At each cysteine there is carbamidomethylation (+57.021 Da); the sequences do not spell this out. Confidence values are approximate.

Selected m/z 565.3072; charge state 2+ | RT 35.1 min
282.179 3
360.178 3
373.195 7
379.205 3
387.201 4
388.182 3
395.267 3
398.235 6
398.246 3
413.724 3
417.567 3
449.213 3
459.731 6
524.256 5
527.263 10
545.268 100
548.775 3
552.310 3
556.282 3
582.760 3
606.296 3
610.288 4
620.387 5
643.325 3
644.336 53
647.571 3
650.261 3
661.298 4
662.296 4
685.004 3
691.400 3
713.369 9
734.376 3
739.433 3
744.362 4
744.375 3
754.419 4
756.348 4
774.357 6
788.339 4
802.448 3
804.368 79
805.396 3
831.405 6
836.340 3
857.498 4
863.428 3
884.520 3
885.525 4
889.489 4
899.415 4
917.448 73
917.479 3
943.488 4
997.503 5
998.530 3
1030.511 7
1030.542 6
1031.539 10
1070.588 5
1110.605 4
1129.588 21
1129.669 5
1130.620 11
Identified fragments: 545.268 is y5+ | 644.336 is y6+ | 804.368 is y7+ | 917.448 is y8+ | 1030.542 is y9+
Suggested sequence: VLLCVPESGR
How sure: near certain, 99%
Modified residues: only the fixed ones; Elemental formula: C48H84N14O15S; Monoisotopic mass: 1128.5961 Da; Precursor error: +3.3 ppm; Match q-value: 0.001; Observed mass: 1128.600 Da

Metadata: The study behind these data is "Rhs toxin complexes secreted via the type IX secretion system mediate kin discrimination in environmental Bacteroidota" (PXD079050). The sample comes from Chryseobacterium nematophagum. Sample details: material: culture supernatant (secreted proteins); time: overnight culture; extract: TCA precipitation. For digestion, trypsin was used. For these measurements the instrument was timsTOF HT.